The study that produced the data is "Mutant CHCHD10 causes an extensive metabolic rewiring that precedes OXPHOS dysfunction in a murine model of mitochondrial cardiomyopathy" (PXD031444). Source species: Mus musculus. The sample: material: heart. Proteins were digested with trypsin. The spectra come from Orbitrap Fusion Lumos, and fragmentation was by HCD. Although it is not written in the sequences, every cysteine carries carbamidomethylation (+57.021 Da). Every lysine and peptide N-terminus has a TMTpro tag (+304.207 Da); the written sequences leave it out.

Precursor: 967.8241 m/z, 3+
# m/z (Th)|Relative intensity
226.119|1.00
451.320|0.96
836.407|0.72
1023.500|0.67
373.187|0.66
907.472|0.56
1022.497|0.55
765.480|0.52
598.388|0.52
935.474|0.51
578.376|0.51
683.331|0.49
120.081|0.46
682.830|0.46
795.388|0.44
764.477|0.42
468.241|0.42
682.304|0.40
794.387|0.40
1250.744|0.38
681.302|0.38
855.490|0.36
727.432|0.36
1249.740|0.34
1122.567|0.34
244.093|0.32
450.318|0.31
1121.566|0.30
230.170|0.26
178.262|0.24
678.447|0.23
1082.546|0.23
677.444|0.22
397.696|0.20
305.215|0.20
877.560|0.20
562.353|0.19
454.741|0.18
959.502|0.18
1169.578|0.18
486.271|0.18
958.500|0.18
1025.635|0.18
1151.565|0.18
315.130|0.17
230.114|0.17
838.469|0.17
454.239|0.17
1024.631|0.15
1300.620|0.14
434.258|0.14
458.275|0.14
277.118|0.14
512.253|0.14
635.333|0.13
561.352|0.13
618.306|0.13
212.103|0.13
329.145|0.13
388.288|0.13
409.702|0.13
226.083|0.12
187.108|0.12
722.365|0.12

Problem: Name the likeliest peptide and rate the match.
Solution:
1) EGGSSNVFSMFEQTQIQEFK | 99%

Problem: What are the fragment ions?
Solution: 451.32 is y1, 598.39 is y2, 727.43 is y3, 855.49 is y4, 434.26 is b1, 635.33 is b4, 722.37 is b5, 836.41 is b6, 935.47 is b7, 1082.55 is b8, 1169.58 is b9, 1300.62 is b10, 838.47 is y4-NH3, 1151.57 is b9-H2O, 120.08 is imm(F), 305.22 is intact tag

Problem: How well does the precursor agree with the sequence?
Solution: The calculated value is m/z 967.8243, and the resulting error is -0.2 ppm.